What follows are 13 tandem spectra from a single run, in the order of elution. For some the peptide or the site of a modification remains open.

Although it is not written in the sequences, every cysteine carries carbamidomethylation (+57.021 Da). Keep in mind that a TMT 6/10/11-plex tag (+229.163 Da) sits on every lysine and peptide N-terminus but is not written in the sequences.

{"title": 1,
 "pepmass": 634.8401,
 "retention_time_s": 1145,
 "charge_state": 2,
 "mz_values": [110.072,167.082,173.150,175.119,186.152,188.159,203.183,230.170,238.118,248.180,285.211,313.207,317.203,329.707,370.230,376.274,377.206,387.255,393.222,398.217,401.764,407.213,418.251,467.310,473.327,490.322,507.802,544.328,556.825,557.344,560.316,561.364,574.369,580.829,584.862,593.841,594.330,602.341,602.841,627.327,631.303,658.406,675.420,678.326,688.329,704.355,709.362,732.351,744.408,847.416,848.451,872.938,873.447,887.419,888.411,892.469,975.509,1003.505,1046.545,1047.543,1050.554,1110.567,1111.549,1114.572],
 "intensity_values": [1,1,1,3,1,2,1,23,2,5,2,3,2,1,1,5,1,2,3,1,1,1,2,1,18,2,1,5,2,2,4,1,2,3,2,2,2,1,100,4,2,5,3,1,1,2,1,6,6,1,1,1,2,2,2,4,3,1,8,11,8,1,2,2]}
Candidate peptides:
- M(ox)GCTTPK	0.90
Explained intensity: 58% | Backbone bonds with an ion: 5 of 6 | Neutral mass: 1267.666 Da | Residues whose order the peaks leave open: G2-C3
Peak labels: 376.274: y1 | 473.327: y2 | 574.369: y3 | 675.420: y4 | 892.469: y6 | 377.206: b1 | 557.344: y3-NH3 | 658.406: y4-NH3 | 631.303: b4-CH4SO | 732.351: b5-CH4SO | 602.841: precursor-CH4SO^2 | 230.170: cleaved tag

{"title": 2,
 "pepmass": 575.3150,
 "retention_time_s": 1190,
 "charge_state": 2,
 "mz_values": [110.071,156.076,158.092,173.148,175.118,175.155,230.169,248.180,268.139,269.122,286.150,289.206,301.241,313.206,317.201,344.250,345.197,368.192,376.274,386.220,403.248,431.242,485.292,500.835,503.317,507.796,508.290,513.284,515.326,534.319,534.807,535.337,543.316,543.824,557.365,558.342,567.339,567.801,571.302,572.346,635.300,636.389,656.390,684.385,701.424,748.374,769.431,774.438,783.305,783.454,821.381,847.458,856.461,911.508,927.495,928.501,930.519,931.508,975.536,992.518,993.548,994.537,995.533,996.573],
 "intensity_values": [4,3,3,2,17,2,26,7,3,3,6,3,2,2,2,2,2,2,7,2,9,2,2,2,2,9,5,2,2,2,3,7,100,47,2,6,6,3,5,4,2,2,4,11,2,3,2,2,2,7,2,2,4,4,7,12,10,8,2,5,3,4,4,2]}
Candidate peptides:
- SNM(ox)GLVQR	0.90
Explained intensity: 49% | Backbone bonds with an ion: 7 of 7 | Neutral mass: 1148.615 Da | Residues whose order the peaks leave open: none
Peak labels: 175.118: y1 | 515.326: y4 | 572.346: y5 | 317.201: b1 | 431.242: b2 | 635.300: b4 | 748.374: b5 | 847.458: b6 | 158.092: y1-NH3 | 286.150: y2-NH3 | 769.431: y7-CH4SO | 571.302: b4-CH4SO | 684.385: b5-CH4SO | 783.454: b6-CH4SO | 911.508: b7-CH4SO | 289.206: a1 | 403.248: a2 | 543.316: precursor-CH4SO^2 | 230.169: cleaved tag

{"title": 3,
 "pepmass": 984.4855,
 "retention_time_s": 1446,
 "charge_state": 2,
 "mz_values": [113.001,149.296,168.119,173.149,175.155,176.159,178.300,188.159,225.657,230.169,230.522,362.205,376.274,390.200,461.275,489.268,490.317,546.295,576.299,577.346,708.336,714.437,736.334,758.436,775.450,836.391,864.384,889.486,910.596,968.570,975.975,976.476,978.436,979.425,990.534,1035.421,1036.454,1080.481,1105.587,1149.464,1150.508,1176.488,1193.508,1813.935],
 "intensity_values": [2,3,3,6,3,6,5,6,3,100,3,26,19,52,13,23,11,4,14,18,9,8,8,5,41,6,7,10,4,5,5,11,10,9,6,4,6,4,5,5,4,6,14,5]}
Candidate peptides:
- CVSCQNTNPTSNK	0.99
Explained intensity: 77% | Backbone bonds with an ion: 11 of 12 | Neutral mass: 1966.956 Da | Residues whose order the peaks leave open: P9-T10
Peak labels: 376.274: y1 | 490.317: y2 | 577.346: y3 | 775.450: y5 | 889.486: y6 | 990.534: y7 | 390.200: b1 | 489.268: b2 | 576.299: b3 | 736.334: b4 | 864.384: b5 | 978.436: b6 | 1193.508: b8 | 758.436: y5-NH3 | 1176.488: b8-NH3 | 362.205: a1 | 461.275: a2 | 708.336: a4 | 836.391: a5 | 975.975: precursor-NH3^2 | 230.169: cleaved tag

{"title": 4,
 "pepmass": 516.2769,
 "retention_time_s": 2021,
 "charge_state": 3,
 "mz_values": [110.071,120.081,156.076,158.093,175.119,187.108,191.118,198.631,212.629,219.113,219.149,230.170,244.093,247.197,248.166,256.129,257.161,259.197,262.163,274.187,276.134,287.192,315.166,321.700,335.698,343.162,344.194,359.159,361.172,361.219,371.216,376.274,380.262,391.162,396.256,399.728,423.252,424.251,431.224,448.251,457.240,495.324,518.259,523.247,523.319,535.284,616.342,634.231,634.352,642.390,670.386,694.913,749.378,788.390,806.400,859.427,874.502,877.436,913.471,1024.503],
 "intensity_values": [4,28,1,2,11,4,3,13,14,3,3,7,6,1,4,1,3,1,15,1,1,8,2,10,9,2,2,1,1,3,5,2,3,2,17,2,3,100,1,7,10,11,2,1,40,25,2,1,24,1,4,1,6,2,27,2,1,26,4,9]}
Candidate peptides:
- GHVFAGDVSSSVR	0.99
Explained intensity: 91% | Backbone bonds with an ion: 12 of 12 | Neutral mass: 1545.809 Da | Residues whose order the peaks leave open: none
Peak labels: 175.119: y1 | 274.187: y2 | 361.219: y3 | 448.251: y4 | 535.284: y5 | 634.352: y6 | 749.378: y7 | 806.400: y8 | 877.436: y9 | 1024.503: y10 | 287.192: b1 | 424.251: b2 | 212.629: b2^2 | 523.319: b3 | 262.163: b3^2 | 670.386: b4 | 335.698: b4^2 | 371.216: b5^2 | 399.728: b6^2 | 913.471: b7 | 457.240: b7^2 | 158.093: y1-NH3 | 257.161: y2-NH3 | 344.194: y3-NH3 | 431.224: y4-NH3 | 518.259: y5-NH3 | 616.342: y6-H2O | 788.390: y8-H2O | 859.427: y9-H2O | 259.197: a1 | 396.256: a2 | 495.324: a3 | 642.390: a4 | 187.108: VS internal | 191.118: FA-CO internal | 219.113: FA internal | 244.093: AGD internal | 276.134: FAG internal | 343.162: AGDV internal | 359.159: GDVS internal | 361.172: VSSS internal | 391.162: FAGD internal | 110.071: imm H | 120.081: imm F | 230.170: cleaved tag

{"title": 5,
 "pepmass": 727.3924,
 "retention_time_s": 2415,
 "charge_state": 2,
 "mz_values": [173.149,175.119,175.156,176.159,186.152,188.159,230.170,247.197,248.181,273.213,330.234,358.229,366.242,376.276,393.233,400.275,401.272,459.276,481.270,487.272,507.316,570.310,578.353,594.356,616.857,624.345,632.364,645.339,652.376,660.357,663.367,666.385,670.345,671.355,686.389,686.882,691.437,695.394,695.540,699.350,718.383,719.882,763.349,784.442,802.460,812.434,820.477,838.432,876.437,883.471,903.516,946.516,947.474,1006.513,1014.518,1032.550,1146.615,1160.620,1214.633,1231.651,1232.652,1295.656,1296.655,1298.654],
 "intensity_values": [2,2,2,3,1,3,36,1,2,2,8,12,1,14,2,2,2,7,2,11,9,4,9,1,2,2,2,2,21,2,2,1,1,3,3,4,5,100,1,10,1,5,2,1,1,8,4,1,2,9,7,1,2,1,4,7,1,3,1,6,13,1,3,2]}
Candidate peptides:
- QEM(ox)ELAMK	0.99
Explained intensity: 68% | Backbone bonds with an ion: 7 of 7 | Neutral mass: 1452.770 Da | Residues whose order the peaks leave open: none
Peak labels: 376.276: y1 | 507.316: y2 | 578.353: y3 | 691.437: y4 | 820.477: y5 | 358.229: b1 | 487.272: b2 | 763.349: b4 | 876.437: b5 | 947.474: b6 | 903.516: y6-CH4SO | 570.310: b3-CH4SO | 699.350: b4-CH4SO | 812.434: b5-CH4SO | 883.471: b6-CH4SO | 1014.518: b7-CH4SO | 330.234: a1 | 459.276: a2 | 695.394: precursor-CH4SO^2 | 718.383: precursor-H2O^2 | 230.170: cleaved tag

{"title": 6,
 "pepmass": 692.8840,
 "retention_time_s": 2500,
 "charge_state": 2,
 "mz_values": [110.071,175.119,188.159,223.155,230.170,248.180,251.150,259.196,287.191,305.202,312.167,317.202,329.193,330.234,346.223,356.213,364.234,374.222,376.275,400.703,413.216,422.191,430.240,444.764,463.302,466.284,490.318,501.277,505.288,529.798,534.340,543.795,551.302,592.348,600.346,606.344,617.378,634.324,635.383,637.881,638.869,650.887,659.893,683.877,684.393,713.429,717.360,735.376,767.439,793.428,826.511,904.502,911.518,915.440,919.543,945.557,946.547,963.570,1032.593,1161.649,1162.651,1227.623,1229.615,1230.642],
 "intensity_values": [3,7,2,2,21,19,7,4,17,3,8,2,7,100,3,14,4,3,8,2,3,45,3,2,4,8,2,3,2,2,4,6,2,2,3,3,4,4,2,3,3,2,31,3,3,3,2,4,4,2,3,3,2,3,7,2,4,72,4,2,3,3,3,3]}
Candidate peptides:
- ASYLESEK	0.40
Neutral mass: 1383.753 Da
Peak labels: 376.275: y1 | 592.348: y3 | 551.302: b3 | 793.428: b5 | 683.877: precursor-H2O^2 | 230.170: cleaved tag

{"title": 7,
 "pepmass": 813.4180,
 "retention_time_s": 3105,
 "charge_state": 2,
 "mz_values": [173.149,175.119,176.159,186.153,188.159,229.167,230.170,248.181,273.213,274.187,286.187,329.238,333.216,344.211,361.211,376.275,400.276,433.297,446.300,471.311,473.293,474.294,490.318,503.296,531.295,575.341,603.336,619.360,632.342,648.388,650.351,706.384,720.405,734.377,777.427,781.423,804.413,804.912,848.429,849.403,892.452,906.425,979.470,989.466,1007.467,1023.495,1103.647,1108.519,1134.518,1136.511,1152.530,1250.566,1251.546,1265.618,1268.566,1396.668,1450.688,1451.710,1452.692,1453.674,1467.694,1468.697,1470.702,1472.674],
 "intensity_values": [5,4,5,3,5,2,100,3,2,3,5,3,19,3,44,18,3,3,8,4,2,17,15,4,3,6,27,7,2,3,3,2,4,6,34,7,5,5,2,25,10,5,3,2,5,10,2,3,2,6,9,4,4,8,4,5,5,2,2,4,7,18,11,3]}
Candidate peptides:
- MIEMDGTENK	0.99
Explained intensity: 74% | Backbone bonds with an ion: 9 of 9 | Neutral mass: 1624.821 Da | Residues whose order the peaks leave open: none
Peak labels: 376.275: y1 | 490.318: y2 | 619.360: y3 | 720.405: y4 | 777.427: y5 | 892.452: y6 | 1023.495: y7 | 1152.530: y8 | 1265.618: y9 | 361.211: b1 | 474.294: b2 | 603.336: b3 | 734.377: b4 | 849.403: b5 | 906.425: b6 | 1007.467: b7 | 1136.511: b8 | 1250.566: b9 | 473.293: y2-NH3 | 1134.518: y8-H2O | 989.466: b7-H2O | 333.216: a1 | 446.300: a2 | 575.341: a3 | 706.384: a4 | 979.470: a7 | 1108.519: a8 | 804.413: precursor-H2O^2 | 230.170: cleaved tag | 804.912: precursor-H2O^2 M+1

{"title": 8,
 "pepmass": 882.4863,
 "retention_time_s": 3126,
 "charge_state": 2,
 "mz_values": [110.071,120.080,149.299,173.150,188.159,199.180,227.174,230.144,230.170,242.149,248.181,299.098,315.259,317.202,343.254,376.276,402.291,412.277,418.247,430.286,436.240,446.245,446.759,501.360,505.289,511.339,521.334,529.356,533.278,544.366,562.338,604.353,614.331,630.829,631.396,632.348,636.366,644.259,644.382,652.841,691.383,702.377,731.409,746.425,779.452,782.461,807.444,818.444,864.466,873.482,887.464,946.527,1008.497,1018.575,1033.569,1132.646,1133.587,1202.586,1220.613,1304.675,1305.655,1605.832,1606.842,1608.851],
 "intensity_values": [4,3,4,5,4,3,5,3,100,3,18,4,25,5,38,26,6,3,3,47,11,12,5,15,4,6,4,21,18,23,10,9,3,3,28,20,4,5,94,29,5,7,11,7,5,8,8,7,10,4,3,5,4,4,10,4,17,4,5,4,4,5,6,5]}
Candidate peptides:
- SESVVSSLDSPAK	0.90
Explained intensity: 48% | Backbone bonds with an ion: 10 of 12 | Neutral mass: 1762.958 Da | Residues whose order the peaks leave open: S7-L8, P11-A12
Peak labels: 376.276: y1 | 544.366: y3 | 631.396: y4 | 746.425: y5 | 946.527: y7 | 1033.569: y8 | 1132.646: y9 | 317.202: b1 | 446.245: b2 | 533.278: b3 | 632.348: b4 | 731.409: b5 | 818.444: b6 | 1018.575: b8 | 1133.587: b9 | 1220.613: b10 | 430.286: y2-NH3 | 614.331: b4-H2O | 887.464: b7-H2O | 418.247: a2 | 505.289: a3 | 604.353: a4 | 873.482: precursor-H2O^2 | 230.170: cleaved tag

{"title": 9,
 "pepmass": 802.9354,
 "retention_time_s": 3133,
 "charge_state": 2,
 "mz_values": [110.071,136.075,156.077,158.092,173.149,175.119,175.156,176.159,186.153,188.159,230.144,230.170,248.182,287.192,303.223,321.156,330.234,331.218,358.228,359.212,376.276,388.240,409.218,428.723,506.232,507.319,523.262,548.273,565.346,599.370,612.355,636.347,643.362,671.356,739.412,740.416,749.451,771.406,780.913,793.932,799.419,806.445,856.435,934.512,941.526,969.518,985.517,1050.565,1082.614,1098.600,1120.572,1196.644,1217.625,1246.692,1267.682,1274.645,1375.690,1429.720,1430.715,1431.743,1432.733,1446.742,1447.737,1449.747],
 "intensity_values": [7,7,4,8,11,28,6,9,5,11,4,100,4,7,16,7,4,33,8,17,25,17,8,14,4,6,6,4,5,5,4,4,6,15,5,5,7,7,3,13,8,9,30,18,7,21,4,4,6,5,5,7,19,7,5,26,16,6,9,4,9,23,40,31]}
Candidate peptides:
- TGPGEQGLLNAYR	0.99
Explained intensity: 55% | Backbone bonds with an ion: 11 of 12 | Neutral mass: 1603.856 Da | Residues whose order the peaks leave open: G4-E5
Peak labels: 175.119: y1 | 409.218: y3 | 523.262: y4 | 636.347: y5 | 806.445: y7 | 934.512: y8 | 1120.572: y10 | 1217.625: y11 | 1274.645: y12 | 331.218: b1 | 388.240: b2 | 671.356: b5 | 799.419: b6 | 856.435: b7 | 969.518: b8 | 1196.644: b10 | 1267.682: b11 | 158.092: y1-NH3 | 321.156: y2-NH3 | 506.232: y4-NH3 | 303.223: a1 | 643.362: a5 | 941.526: a8 | 793.932: precursor-H2O^2 | 136.075: imm Y | 230.170: cleaved tag

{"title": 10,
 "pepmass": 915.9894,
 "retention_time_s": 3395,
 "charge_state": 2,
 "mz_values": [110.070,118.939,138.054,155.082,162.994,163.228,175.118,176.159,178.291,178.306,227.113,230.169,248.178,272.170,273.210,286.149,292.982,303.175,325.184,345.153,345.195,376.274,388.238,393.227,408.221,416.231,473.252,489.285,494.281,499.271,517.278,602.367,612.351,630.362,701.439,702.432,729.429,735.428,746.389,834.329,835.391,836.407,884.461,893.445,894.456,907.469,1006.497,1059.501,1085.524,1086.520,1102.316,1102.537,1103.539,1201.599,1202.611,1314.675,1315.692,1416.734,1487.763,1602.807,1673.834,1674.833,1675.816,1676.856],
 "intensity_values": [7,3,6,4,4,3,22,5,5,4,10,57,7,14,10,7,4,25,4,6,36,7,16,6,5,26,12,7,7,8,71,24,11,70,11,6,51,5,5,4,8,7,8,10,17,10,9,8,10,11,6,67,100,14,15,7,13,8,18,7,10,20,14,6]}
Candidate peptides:
- DATLVPGLGTTSGEQR	0.99
Explained intensity: 59% | Backbone bonds with an ion: 8 of 15 | Neutral mass: 1829.964 Da | Residues whose order the peaks leave open: P6-L8, G9-E14
Peak labels: 175.118: y1 | 303.175: y2 | 835.391: y8 | 1102.537: y11 | 1201.599: y12 | 345.195: b1 | 416.231: b2 | 517.278: b3 | 630.362: b4 | 729.429: b5 | 286.149: y2-NH3 | 1085.524: y11-NH3 | 499.271: b3-H2O | 612.351: b4-H2O | 388.238: a2 | 489.285: a3 | 602.367: a4 | 701.439: a5 | 907.469: precursor-NH3^2 | 155.082: PG internal | 325.184: PGLG internal | 230.169: cleaved tag | 1086.520: y11-NH3 M+1 | 1202.611: y12 M+1

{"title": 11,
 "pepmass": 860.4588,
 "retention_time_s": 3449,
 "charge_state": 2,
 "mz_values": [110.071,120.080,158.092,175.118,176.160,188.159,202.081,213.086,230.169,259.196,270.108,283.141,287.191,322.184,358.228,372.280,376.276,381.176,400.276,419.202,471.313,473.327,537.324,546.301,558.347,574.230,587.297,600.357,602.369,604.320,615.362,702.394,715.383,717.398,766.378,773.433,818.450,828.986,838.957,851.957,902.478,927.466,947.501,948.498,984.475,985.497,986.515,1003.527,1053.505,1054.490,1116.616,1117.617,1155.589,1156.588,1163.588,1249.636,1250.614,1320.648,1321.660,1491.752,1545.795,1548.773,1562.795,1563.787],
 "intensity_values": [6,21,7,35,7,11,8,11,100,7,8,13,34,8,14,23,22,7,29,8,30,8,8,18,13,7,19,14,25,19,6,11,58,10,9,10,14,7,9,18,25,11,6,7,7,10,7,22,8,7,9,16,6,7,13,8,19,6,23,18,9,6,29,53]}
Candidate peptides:
- GLASGSAETLPANFR	0.90
Explained intensity: 52% | Backbone bonds with an ion: 12 of 14 | Neutral mass: 1718.903 Da | Residues whose order the peaks leave open: P11-N13
Peak labels: 175.118: y1 | 322.184: y2 | 604.320: y5 | 717.398: y6 | 818.450: y7 | 947.501: y8 | 1249.636: y12 | 1320.648: y13 | 287.191: b1 | 400.276: b2 | 471.313: b3 | 558.347: b4 | 615.362: b5 | 702.394: b6 | 773.433: b7 | 902.478: b8 | 1003.527: b9 | 1116.616: b10 | 1545.795: b14 | 158.092: y1-NH3 | 419.202: y3-NH3 | 587.297: y5-NH3 | 985.497: b9-H2O | 259.196: a1 | 372.280: a2 | 851.957: precursor-NH3^2 | 283.141: PAN internal | 120.080: imm F | 230.169: cleaved tag | 948.498: y8 M+1

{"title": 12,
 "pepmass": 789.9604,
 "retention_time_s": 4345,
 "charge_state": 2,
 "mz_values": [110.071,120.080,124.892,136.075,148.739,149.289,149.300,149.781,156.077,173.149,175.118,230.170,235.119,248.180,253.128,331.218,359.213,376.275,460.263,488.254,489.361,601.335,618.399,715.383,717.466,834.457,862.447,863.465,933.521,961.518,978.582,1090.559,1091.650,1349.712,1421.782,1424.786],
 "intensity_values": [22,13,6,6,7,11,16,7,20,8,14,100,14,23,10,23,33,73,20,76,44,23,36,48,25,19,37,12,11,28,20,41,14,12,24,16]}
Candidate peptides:
- EEINFVEIK	0.99
Explained intensity: 75% | Backbone bonds with an ion: 8 of 8 | Neutral mass: 1577.906 Da | Residues whose order the peaks leave open: none
Peak labels: 376.275: y1 | 489.361: y2 | 618.399: y3 | 717.466: y4 | 978.582: y6 | 1091.650: y7 | 359.213: b1 | 488.254: b2 | 601.335: b3 | 715.383: b4 | 862.447: b5 | 961.518: b6 | 1090.559: b7 | 331.218: a1 | 460.263: a2 | 834.457: a5 | 933.521: a6 | 120.080: imm F | 230.170: cleaved tag

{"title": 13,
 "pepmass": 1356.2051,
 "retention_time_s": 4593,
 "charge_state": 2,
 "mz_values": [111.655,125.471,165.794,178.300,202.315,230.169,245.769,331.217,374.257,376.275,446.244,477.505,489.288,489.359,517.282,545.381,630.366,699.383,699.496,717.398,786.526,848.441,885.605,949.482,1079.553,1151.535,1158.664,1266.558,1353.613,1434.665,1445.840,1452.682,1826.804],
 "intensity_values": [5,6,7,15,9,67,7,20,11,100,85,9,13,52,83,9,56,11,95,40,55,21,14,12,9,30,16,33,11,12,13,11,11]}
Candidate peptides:
- TDAISMTSDDSVTGSEVSPLIK	0.99
Explained intensity: 89% | Backbone bonds with an ion: 16 of 21 | Neutral mass: 2710.396 Da | Residues whose order the peaks leave open: S8-D9, T13-E16, P19-L20
Peak labels: 376.275: y1 | 489.359: y2 | 699.496: y4 | 786.526: y5 | 885.605: y6 | 1445.840: y12 | 331.217: b1 | 446.244: b2 | 517.282: b3 | 630.366: b4 | 717.398: b5 | 848.441: b6 | 949.482: b7 | 1151.535: b9 | 1266.558: b10 | 1353.613: b11 | 1452.682: b12 | 1826.804: b16 | 699.383: b5-H2O | 1434.665: b12-H2O | 489.288: a3 | 230.169: cleaved tag

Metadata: Organisms in this study: Homo sapiens and Mus musculus. The proteins had been digested by trypsin. Method used for fragmentation: HCD.